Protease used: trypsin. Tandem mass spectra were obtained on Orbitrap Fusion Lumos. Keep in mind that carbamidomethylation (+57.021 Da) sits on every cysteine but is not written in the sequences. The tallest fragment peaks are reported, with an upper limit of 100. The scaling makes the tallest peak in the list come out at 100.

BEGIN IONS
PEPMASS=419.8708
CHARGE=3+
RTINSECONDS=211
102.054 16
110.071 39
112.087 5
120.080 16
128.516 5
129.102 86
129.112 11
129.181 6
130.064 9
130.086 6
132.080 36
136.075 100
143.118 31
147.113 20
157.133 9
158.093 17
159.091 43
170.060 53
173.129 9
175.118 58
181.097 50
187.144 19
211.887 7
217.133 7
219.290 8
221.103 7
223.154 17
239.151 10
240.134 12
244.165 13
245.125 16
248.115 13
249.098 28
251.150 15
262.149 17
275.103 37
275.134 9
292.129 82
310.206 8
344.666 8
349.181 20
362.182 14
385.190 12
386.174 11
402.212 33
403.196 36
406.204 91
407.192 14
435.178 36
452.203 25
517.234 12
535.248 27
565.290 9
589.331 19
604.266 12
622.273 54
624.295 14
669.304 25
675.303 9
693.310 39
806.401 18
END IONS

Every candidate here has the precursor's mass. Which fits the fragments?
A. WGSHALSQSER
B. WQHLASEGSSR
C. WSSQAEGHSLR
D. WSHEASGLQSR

Candidate B. How many b and y ions does each candidate match? 1 for A, 11 for B, 1 for C and 2 for D.

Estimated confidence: 0.99
Identified fragments: 102.054 Imm-E; 110.071 Imm-H; 112.087 Imm-R-NH3; 129.112 Imm-R; 158.093 y1-NH3; 159.091 Imm-W; 175.118 y1; 245.125 y2-NH3; 262.149 y2; 349.181 y3; 362.182 b6++; 406.204 y4; 435.178 b3-NH3; 452.203 b3; 517.234 y5-H2O; 535.248 y5; 565.290 b4; 604.266 y6-H2O; 622.273 y6; 675.303 y7-H2O; 693.310 y7; 806.401 y8